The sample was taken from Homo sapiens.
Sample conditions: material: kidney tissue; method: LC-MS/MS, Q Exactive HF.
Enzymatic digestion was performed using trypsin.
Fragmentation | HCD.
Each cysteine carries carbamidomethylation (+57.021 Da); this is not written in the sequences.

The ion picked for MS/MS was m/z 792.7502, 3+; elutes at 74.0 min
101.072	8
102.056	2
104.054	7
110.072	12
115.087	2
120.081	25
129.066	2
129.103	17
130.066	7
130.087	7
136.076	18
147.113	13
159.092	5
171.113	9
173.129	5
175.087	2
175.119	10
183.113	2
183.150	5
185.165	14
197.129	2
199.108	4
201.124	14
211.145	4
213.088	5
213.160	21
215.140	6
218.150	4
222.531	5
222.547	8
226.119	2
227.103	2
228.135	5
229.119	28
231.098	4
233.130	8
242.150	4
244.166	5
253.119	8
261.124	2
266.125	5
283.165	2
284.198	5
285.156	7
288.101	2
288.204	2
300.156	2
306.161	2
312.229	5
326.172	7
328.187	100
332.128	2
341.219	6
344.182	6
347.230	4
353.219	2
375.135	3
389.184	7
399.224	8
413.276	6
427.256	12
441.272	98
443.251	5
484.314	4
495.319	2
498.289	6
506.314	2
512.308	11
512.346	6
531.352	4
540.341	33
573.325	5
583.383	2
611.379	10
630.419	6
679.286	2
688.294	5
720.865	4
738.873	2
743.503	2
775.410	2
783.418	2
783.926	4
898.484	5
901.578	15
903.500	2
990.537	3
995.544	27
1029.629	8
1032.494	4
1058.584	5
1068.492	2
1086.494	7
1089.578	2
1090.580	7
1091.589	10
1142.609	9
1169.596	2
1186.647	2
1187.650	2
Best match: VLNGTVEEEDPYQGTIVLATVK isolated at M+1, 0.90
PTMs: none | Monoisotopic mass: 2374.2268 Da | Share of listed intensity explained: 20% | Backbone bonds with an ion: 9 of 21 | Organism: Homo sapiens | Observed mass: 2375.229 Da (M+1 peak) | Order taken from the database: V1-L2, N3-D10, P11-Y12, G14-T15, L18-A19, T20-V21
Annotation: 101.072: imm(Q), 102.056: imm(E), 129.103: y1-H2O+, 130.087: y1-NH3+, 136.076: imm(Y), 147.113: y1+, 185.165: a2+, 201.124: y4-NH3++, 213.160: b2+, 347.230: y3+, 506.314: y10-H2O++, 531.352: y5+, 630.419: y6+, 743.503: y7+, 901.578: y9+, 1029.629: y10+, 1068.492: b10-H2O+, 1086.494: b10+